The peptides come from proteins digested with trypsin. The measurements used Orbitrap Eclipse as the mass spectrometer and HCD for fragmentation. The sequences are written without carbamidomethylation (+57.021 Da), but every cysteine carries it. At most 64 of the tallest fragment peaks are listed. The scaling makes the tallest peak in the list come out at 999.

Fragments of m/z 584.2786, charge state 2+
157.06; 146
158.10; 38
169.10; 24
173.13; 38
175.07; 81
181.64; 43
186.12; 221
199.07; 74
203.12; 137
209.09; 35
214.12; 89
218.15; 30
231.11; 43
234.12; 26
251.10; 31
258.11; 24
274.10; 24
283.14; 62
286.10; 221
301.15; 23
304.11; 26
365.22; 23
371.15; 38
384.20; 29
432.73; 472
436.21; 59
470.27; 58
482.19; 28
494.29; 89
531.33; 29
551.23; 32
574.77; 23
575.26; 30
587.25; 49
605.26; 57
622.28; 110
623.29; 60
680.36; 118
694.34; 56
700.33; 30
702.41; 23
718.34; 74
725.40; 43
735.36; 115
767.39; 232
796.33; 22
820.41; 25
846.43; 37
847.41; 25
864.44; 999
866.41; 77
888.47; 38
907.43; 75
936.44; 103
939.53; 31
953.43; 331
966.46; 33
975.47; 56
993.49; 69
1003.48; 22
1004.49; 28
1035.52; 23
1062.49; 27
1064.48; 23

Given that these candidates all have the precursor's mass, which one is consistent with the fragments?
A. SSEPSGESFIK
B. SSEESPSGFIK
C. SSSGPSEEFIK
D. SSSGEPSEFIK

SSEPSGESFIK, labeled A. Matching b and y ions: 9 for A, 5 for B, 2 for C and 2 for D.

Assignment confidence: high, 99%
Ions assigned: {"b2-18": 157.06, "b2": 175.07, "int SGE": 274.10, "b3-18": 286.10, "b3": 304.11, "int EPSG": 371.15, "y7(2+)": 384.20, "y8(2+)": 432.73, "y4": 494.29, "y6": 680.36, "y7": 767.39, "y8-18": 846.43, "y8-17": 847.41, "y8": 864.44, "y9-18": 975.47, "y9": 993.49}